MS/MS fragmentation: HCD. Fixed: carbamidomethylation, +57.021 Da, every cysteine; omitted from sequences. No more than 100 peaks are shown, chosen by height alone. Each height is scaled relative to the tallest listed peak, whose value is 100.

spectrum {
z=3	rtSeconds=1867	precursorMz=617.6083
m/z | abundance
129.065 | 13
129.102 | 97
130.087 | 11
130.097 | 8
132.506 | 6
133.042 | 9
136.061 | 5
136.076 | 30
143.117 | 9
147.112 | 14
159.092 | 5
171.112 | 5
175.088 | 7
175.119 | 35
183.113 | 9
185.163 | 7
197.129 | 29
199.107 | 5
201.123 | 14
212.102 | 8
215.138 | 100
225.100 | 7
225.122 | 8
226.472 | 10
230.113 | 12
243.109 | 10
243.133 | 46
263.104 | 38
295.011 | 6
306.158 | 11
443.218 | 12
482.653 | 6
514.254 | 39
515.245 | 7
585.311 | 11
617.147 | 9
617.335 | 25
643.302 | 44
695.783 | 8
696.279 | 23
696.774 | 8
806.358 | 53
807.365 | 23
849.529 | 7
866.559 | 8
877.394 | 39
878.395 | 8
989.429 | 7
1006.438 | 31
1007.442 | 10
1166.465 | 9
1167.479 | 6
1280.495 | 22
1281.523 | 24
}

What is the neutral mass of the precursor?
1849.803 Da, i.e. (m/z − 1.00728) × 3.

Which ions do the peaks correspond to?
175.119 [y1]; 306.158 [y2]; 443.218 [y3]; 514.254 [y4]; 643.302 [y5]; 806.358 [y6]; 877.394 [y7]; 1006.438 [y8]; 1166.465 [y9]; 243.133 [b2]; 695.783 [y11-H2O++]; 696.279 [y11-NH3++]; 225.122 [b2-H2O]; 215.138 [a2]; 183.113 [int. VT-H2O]; 201.123 [int. VT]; 212.102 [int. TQ-H2O]; 230.113 [int. TQ]; 243.109 [int. QN]; 133.042 [Imm-C(cam)]; 136.076 [Imm-Y]; 807.365 [y6 isotope]; 878.395 [y7 isotope]; 1007.442 [y8 isotope]

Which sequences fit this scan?
ELVTQNCEAYEAHMR
Posterior probability: 0.99

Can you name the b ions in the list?
b2.